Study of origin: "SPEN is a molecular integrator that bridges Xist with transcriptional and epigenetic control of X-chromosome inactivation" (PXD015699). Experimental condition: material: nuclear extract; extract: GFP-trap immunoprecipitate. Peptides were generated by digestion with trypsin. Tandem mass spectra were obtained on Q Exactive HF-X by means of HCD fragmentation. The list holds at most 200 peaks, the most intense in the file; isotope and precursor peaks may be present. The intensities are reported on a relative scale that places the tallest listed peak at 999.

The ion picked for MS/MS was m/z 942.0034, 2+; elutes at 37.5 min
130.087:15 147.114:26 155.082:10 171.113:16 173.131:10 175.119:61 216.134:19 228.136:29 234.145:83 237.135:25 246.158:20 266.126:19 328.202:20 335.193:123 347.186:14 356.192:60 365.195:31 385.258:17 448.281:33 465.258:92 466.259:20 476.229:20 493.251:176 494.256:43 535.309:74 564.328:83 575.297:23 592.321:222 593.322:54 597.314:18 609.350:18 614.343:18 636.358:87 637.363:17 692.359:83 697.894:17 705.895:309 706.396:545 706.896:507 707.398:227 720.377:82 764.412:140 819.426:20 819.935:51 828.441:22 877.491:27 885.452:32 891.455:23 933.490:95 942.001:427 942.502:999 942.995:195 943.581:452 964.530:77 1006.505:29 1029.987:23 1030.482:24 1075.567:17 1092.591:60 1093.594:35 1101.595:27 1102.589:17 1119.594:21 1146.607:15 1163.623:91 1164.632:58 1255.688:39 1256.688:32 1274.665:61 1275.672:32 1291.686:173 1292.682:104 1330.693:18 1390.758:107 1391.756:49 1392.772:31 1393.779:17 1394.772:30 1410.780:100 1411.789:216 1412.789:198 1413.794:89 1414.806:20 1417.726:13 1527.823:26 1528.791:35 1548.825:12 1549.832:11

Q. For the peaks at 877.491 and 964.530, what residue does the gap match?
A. The two peaks differ by 87.039; this matches serine (S), residue mass 87.032.

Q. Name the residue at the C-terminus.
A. K = lysine.

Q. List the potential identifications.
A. LNQHVQAQSLQTSLTSK
Chance of being right: 99%

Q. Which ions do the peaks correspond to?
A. y1-NH3+ at 130.09, y1+ at 147.11, y2-H2O+ at 216.13, b2+ at 228.14, y2+ at 234.15, int(HV) at 237.14, int(QH) at 266.13, a3+ at 328.20, y3+ at 335.19, b3+ at 356.19, int(QHV) at 365.20, y4+ at 448.28, a4+ at 465.26, a4+ M+1 at 466.26, b4-NH3+ at 476.23, b4+ at 493.25, b4+ M+1 at 494.26, y5+ at 535.31, a5+ at 564.33, b5-NH3+ at 575.30, b5+ at 592.32, b5+ M+1 at 593.32, y6+ at 636.36, y6+ M+1 at 637.36, b6+ at 720.38, y7+ at 764.41, y15-H2O++ at 819.43, y15-NH3++ at 819.94, y15++ at 828.44, y8+ at 877.49, y16++ at 885.45, precursor-NH3++ at 933.49, precursor++ at 942.00, y9+ at 964.53, b9+ at 1006.51, y10-NH3+ at 1075.57, y10+ at 1092.59, y10+ M+1 at 1093.59, b10-H2O+ at 1101.60, b10+ at 1119.59, y11-NH3+ at 1146.61, y11+ at 1163.62, y11+ M+1 at 1164.63, y12-NH3+ at 1274.67, y12-NH3+ M+1 at 1275.67, y12+ at 1291.69, y12+ M+1 at 1292.68, b12-H2O+ at 1330.69, y13+ at 1390.76, y13+ M+1 at 1391.76, y13+ M+2 at 1392.77, y13+ M+3 at 1393.78, b13-H2O+ at 1417.73, y14+ at 1527.82, b14+ at 1548.83, b14+ M+1 at 1549.83